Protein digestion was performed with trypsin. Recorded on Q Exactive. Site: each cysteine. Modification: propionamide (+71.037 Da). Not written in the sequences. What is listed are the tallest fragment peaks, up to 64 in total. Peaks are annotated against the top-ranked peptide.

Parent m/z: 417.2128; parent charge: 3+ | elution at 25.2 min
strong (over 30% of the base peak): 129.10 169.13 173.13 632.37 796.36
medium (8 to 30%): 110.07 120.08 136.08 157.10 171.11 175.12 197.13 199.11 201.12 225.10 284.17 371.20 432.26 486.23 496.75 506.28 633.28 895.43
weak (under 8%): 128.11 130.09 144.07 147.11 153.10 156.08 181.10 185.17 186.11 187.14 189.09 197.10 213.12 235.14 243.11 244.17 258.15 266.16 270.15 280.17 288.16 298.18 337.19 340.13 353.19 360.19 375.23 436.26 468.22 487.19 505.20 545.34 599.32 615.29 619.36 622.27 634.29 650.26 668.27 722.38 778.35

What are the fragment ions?
y(1) = 147.11, y(2) = 284.17, y(3) = 371.20, y(3) 2+ = 186.11, y(4) = 486.23, y(6) = 796.36, y(7) = 895.43, y(8) 2+ = 496.75, b(2) = 157.10, b(3) = 258.15, y(1)-NH3 = 130.09, y(2)-H2O = 266.16, y(3)-H2O = 353.19, y(4)-H2O = 468.22, y(5)-H2O = 615.29, y(6)-H2O = 778.35, b(4)-H2O = 337.19, b(5)-H2O = 436.26, b(6)-H2O = 599.32, a(2) = 129.10, internal PV-CO = 169.13, internal TP-CO = 171.11, internal VT-CO = 173.13, internal TP-H2O = 181.10, internal SH-CO = 197.10, internal PV = 197.13, internal TP = 199.11, internal VT = 201.12, internal SH = 225.10, internal VTP-H2O = 280.17, internal VTP = 298.18, internal DSH = 340.13, internal PVY = 360.19, internal FDSH = 487.19, immonium H = 110.07, immonium F = 120.08, immonium Y = 136.08

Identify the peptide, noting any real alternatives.
GVTPVYFDSHK [very strong]

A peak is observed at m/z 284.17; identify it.
m/z 284.17 = y(2); the last 2 residues (HK), charge 1+.

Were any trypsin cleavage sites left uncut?
No.

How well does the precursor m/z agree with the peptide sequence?
m/z calculated: 417.2119. Resulting error: +2.1 ppm.